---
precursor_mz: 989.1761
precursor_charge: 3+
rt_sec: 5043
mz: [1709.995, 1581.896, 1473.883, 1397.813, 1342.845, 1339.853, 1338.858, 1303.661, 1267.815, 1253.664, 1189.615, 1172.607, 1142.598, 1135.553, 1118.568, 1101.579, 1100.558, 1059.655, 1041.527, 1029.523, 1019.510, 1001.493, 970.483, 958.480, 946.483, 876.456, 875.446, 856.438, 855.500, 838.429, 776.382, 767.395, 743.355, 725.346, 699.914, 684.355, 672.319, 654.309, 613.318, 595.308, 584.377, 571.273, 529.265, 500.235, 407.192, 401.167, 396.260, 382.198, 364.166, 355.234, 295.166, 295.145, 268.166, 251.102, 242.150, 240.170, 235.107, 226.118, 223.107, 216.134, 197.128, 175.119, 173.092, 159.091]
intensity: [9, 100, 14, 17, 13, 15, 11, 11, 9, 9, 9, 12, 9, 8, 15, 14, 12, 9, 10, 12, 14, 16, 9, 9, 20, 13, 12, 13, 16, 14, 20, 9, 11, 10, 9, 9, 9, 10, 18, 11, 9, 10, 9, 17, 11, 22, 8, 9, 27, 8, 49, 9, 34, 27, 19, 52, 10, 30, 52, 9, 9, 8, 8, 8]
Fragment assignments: {"173.092": "b2", "216.134": "a3", "226.118": "b3-H2O", "295.166": "y2", "382.198": "y3", "401.167": "internal PTSD", "500.235": "internal PTSDV", "529.265": "b6", "613.318": "internal PTSDVL", "725.346": "b8-H2O", "743.355": "b8", "838.429": "b9-H2O", "856.438": "b9", "1001.493": "b10-H2O", "1019.510": "b10", "1029.523": "b21-H2O^2", "1100.558": "b11-H2O", "1118.568": "b11", "1135.553": "y10", "1189.615": "b12", "1253.664": "y23-H2O^2"}
Proposed sequence: ATAPTSDVLYVALTSKPDGTSTLFFSYL [highly likely]
Elemental formula: C137H209N29O44
Theoretical neutral mass: 2964.5008 Da
Precursor mass error: +1.9 ppm
Backbone bonds with an ion: 10 of 27
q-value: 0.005
Precursor neutral mass: 2964.506 Da
Peptide ends: one end was not made by the enzyme
Order not fixed by the main ion series: A1-T2, A3-S6, D7-V8, L13-D18, G19-F25, Y27-L28

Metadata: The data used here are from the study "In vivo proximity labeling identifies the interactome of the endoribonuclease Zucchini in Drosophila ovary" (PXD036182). Organism: Drosophila melanogaster. Ovaries lysed in SDS, acetone precipitated, urea denatured, reduced, alkylated, trypsin digested; biotinylated peptides enriched on streptavidin beads and eluted with acetonitrile/TFA; label-free LC-MS/MS on Orbitrap Eclipse. Sample conditions: material: ovary; genotype: transgenic Zucchini-TurboID; treatment: bait: Zucchini-TurboID; extract: streptavidin-enriched biotinylated peptides. Digestion of the proteins employed trypsin. MS/MS on Orbitrap Eclipse, fragmentation by HCD.